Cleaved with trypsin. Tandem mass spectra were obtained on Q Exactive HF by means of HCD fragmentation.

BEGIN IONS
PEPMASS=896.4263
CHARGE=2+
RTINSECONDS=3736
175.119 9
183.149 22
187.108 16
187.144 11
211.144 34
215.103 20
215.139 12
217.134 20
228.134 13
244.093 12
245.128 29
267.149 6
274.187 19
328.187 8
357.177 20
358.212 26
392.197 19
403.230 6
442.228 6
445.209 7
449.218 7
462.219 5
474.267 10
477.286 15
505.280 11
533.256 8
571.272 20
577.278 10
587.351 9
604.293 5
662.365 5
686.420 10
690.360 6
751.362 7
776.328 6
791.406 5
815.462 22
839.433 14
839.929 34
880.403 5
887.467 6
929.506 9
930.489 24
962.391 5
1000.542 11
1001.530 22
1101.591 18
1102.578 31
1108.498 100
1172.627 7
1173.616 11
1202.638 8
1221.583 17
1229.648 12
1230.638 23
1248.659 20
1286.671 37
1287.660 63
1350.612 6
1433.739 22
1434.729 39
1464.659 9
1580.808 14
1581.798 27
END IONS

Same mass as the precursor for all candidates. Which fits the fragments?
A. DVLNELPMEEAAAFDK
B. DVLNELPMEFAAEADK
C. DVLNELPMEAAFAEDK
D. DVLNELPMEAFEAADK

Choice B (DVLNELPMEFAAEADK). Compare the matched b and y ions: 10 for A, 13 for B, 11 for C and 11 for D.

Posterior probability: 99%
Annotated peaks: 187.108 is a2, 215.103 is b2, 328.187 is b3, 357.177 is LNE internal, 442.228 is b4, 462.219 is y4, 533.256 is y5, 571.272 is b5, 604.293 is y6, 751.362 is y7, 880.403 is y8, 1108.498 is y10, 1221.583 is y11, 1350.612 is y12, 1464.659 is y13
Probable co-eluting peptide: LPFFGGATANEVLAEVR [z=2] - 175.119 is y1, 211.144 is b2, 274.187 is y2, 358.212 is b3, 403.230 is y3, 474.267 is y4, 505.280 is b4, 587.351 is y5, 686.420 is y6, 690.360 is b7, 791.406 is b8, 815.462 is y7, 929.506 is y8, 1000.542 is y9, 1101.591 is y10, 1172.627 is y11, 1229.648 is y12, 1286.671 is y13, 1433.739 is y14, 1580.808 is y15